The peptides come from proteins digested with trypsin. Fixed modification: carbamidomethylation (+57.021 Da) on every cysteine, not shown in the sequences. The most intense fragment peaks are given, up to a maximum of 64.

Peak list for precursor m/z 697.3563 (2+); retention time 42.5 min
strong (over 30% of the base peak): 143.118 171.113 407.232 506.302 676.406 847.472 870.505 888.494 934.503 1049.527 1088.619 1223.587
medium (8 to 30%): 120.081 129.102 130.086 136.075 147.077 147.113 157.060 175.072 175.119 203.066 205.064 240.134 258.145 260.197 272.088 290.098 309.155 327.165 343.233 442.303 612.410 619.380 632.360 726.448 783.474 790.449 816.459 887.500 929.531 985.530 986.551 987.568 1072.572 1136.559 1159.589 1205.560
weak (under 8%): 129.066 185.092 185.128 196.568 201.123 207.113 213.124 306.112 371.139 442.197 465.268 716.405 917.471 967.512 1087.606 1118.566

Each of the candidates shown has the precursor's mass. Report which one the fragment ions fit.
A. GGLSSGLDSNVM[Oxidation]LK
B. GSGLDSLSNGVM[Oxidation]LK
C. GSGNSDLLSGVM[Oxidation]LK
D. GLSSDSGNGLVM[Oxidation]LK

D. Tally of matched b and y ions: 4 for A, 4 for B, 4 for C and 14 for D.

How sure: high, 99%
Labelled peaks: y1+ (147.11), y2+ (260.20), y3+ (407.23), y4+ (506.30), y5+ (619.38), y6+ (676.41), y7+ (790.45), y8+ (847.47), y9+ (934.50), y10+ (1049.53), y11+ (1136.56), y12+ (1223.59), b2+ (171.11), b3+ (258.15), y1-H2O+ (129.10), y1-NH3+ (130.09), y3-CH4SO+ (343.23), y4-CH4SO+ (442.30), y6-CH4SO+ (612.41), y7-CH4SO+ (726.45), y8-CH4SO+ (783.47), y9-CH4SO+ (870.51), y9-NH3+ (917.47), y10-CH4SO+ (985.53), y12-CH4SO+ (1159.59), b3-H2O+ (240.13), b4-H2O+ (327.17), b5-H2O+ (442.20), a2+ (143.12), int SS-CO (147.08), int SS-H2O (157.06), int SS (175.07), int LS (201.12), int SD (203.07), int SSD-H2O (272.09), int SSD (290.10)
Probably co-isolated: M[Oxidation]GTTVATNALLER, charge 2, m/z 696.86; its peaks: y1+ (175.12), b2+ (205.06), b3+ (306.11), y7+ (816.46), y8+ (887.50), y10+ (1087.61)